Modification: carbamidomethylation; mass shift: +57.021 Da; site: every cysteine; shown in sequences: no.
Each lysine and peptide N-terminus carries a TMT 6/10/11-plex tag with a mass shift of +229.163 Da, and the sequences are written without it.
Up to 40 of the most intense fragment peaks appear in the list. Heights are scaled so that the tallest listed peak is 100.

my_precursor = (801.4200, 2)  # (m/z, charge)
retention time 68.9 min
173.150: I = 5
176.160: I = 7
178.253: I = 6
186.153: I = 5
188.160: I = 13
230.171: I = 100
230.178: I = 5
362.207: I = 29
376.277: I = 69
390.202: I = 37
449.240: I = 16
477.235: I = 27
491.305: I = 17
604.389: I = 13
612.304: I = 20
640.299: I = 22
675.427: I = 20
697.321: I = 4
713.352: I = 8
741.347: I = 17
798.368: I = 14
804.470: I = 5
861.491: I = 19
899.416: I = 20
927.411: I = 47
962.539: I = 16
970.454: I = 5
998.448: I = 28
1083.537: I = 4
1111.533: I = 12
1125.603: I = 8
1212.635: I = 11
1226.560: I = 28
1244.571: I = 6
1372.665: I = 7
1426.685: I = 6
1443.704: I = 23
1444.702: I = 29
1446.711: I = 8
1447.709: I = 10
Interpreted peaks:
y1 +K: 376.277
y2 +D: 491.305
y3 +L: 604.389
y4 +A: 675.427
y5 +E: 804.470
y6 +G: 861.491
y7 +T: 962.539
y8 +Y: 1125.603
y9 +S: 1212.635
b1 +C: 390.202
b2 +S: 477.235
b3 +Y: 640.299
b4 +T: 741.347
b5 +G: 798.368
b6 +E: 927.411
b7 +A: 998.448
b8 +L: 1111.533
b9 +D: 1226.560
a1: 362.207
a2: 449.240
a3: 612.304
a4: 713.352
a6: 899.416
a7: 970.454
a8: 1083.537
tag ion: 230.171
Rank 1: CSYTGEALDK
Reliability: very strong
Precursor error: +5.1 ppm
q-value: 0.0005
Source protein: Glutamine synthetase catalytic region (Dhaf_1327, B8G265)
Neutral mass: 1600.825 Da

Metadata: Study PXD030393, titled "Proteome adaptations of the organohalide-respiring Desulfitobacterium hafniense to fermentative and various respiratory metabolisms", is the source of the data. Sample species: Desulfitobacterium hafniense DCB-2. Digest: trypsin. Spectra from Orbitrap Fusion Lumos, fragmentation method HCD.